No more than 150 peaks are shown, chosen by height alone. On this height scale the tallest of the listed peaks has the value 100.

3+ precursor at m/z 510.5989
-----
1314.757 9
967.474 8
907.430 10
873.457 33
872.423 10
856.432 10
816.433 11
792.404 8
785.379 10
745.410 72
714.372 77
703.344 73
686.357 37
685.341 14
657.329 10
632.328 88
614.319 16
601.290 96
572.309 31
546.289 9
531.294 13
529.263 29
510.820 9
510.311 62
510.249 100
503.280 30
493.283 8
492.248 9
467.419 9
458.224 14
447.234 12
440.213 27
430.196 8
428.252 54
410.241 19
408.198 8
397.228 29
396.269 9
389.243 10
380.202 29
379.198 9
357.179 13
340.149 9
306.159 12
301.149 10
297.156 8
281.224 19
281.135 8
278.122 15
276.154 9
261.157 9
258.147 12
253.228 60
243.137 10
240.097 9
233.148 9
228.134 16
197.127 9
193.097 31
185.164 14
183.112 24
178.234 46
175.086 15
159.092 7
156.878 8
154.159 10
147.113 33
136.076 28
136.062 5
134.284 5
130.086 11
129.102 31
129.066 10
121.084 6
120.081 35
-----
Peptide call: VQETAQQIENLEK (0.99)
PTMs: none | Chemical formula: C64H108N18O25 | Intensity explained: 30% | Backbone bonds with an ion: 11 of 12 | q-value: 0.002 | Source protein: Laminin subunit gamma-1 (LOC113499965, A0A7E5W6Z5) | Location: 1487-1499 | Organism: Trichoplusia ni | Residues whose order the peaks leave open: V1-Q2
Fragment annotation: 632.328 y5, 745.410 y6, 873.457 y7, 147.113 y1, 129.102 y1-H2O, 503.280 y4, 529.263 b5, 440.213 b4-H2O, 614.319 y5-H2O, 228.134 b2, 458.224 b4, 357.179 b3, 258.147 y2-H2O, 130.086 y1-NH3, 856.432 y7-NH3, 785.379 b7, 243.137 y4-H2O^2, 301.149 int TAQ, 389.243 y3, 657.329 b6, 276.154 y2, 340.149 b3-NH3, 430.196 int QETA

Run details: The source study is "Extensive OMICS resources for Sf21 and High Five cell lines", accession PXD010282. Organisms in this study: Spodoptera frugiperda and Trichoplusia ni. Sample conditions: strain: High Five; material: cells; extract: tryptic peptides, high pH reversed-phase prefractionated; method: MaxQuant Andromeda peak list, HCD FTMS. Proteins were cut into peptides with trypsin. Note that fragments of known charge are reported as if singly charged.